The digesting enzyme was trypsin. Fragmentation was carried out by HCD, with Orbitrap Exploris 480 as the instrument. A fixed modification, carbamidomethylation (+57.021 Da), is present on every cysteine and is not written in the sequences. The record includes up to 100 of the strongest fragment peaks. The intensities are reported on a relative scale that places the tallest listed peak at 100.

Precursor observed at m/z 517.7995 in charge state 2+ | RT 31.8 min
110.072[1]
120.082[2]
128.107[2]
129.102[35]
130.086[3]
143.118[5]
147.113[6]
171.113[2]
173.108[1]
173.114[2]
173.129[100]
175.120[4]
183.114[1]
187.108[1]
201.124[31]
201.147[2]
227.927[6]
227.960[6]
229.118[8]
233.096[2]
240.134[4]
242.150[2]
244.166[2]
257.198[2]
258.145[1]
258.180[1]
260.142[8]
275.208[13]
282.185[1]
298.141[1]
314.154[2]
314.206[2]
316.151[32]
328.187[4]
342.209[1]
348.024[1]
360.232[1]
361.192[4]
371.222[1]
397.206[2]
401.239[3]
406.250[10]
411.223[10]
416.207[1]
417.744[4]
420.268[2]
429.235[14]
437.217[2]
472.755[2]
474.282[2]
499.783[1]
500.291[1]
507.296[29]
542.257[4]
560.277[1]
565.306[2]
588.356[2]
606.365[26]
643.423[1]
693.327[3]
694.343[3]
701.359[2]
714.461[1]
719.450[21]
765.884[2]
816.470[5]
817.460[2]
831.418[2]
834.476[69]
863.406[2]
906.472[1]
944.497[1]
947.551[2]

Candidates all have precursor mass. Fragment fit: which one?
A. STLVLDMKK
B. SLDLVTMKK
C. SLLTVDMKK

Option B. The counts of b and y ions that match are 6 for A, 14 for B and 9 for C.

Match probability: 0.99
Peaks accounted for: [(147.113, "y_1"), (275.208, "y_2"), (406.250, "y_3"), (507.296, "y_4"), (606.365, "y_5"), (719.450, "y_6"), (360.232, "y_6²⁺"), (834.476, "y_7"), (417.744, "y_7²⁺"), (947.551, "y_8"), (474.282, "y_8²⁺"), (201.124, "b_2"), (316.151, "b_3"), (429.235, "b_4"), (129.102, "y_1-H2O"), (130.086, "y_1-NH3"), (257.198, "y_2-H2O"), (258.180, "y_2-NH3"), (588.356, "y_5-H2O"), (816.470, "y_7-H2O"), (183.114, "b_2-H2O"), (298.141, "b_3-H2O"), (411.223, "b_4-H2O"), (173.129, "a_2"), (401.239, "a_4"), (229.118, "int. LD"), (233.096, "int. TM"), (260.142, "int. MK"), (314.206, "int. LVT"), (328.187, "int. DLV"), (361.192, "int. TMK")]